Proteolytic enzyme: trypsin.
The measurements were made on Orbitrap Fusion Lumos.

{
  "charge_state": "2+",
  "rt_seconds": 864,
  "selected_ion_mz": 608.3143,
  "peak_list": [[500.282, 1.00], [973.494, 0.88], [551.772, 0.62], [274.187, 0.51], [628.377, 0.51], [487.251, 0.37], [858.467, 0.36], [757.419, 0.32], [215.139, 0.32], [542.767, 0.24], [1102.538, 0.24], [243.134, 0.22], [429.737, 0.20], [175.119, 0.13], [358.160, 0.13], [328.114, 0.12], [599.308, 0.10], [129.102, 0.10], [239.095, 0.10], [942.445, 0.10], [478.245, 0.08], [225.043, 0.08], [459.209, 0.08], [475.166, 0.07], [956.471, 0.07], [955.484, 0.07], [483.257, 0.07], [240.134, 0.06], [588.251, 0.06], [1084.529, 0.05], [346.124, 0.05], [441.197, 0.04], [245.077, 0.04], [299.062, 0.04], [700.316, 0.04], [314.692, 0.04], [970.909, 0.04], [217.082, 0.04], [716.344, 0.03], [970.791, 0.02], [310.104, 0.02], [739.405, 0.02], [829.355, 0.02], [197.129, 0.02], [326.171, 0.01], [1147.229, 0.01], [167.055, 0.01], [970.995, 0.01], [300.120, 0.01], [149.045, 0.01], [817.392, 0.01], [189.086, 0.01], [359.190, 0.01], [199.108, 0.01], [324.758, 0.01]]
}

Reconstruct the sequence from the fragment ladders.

At charge 2+, a precursor m/z of 608.3143 gives a neutral mass of 1214.614 Da.

Stepping through the y ions from the C-terminus, beginning from water plus a proton (19.018):
y1 175.119: +156.101 = R
y2 274.187: +99.068 = V
y4 500.282: +226.095 = a gap that fits E + P (order open)
y5 628.377: +128.095 = K
y6 757.419: +129.042 = E
y7 858.467: +101.048 = T
y8 973.494: +115.027 = D
y9 1102.538: +129.044 = E
From the final y ion to the whole peptide (MH+): 113.08 = L/I

For the b series, read from the N-terminus and start from a proton (1.007):
b2 243.134: +242.127 = a gap that fits E + L/I, or K + N (order open)
b3 358.160: +115.026 = D
b4 459.209: +101.049 = T
b5 588.251: +129.042 = E
b6 716.344: +128.093 = K
b8 942.445: +226.101 = a gap that fits E + P (order open)
From the end of the b ladder to the whole peptide (MH+, less water): 255.17 = a gap that fits R + V (order open)

Combined: LEDTEK[gap 226.101]VR. These steps give only the mass of each gap. Mass does not tell L from I, so L stands for either.

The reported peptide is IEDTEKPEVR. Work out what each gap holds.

226.101 Da is PE, whose residues add up to 226.095.
Peptide mass: 1214.614 Da (calculated).

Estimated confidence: 0.99
Peaks accounted for: 500.282: y(4) | 973.494: y(8) | 551.772: y(9)^2 | 274.187: y(2) | 628.377: y(5) | 487.251: y(8)^2 | 858.467: y(7) | 757.419: y(6) | 215.139: a(2) | 542.767: y(9)-18^2 | 1102.538: y(9) | 243.134: b(2) | 429.737: y(7)^2 | 175.119: y(1) | 358.160: b(3) | 328.114: EDT-18 internal | 599.308: p-18^2 | 942.445: b(8) | 478.245: y(8)-18^2 | 459.209: b(4) | 475.166: EDTE internal | 956.471: y(8)-17 | 955.484: y(8)-18 | 483.257: y(4)-17 | 588.251: b(5) | 1084.529: y(9)-18 | 346.124: EDT internal | 441.197: b(4)-18 | 245.077: ED internal | 314.692: y(5)^2 | 217.082: DT internal | 716.344: b(6) | 739.405: y(6)-18 | 326.171: PEV internal | 189.086: DT-28 internal | 359.190: TEK internal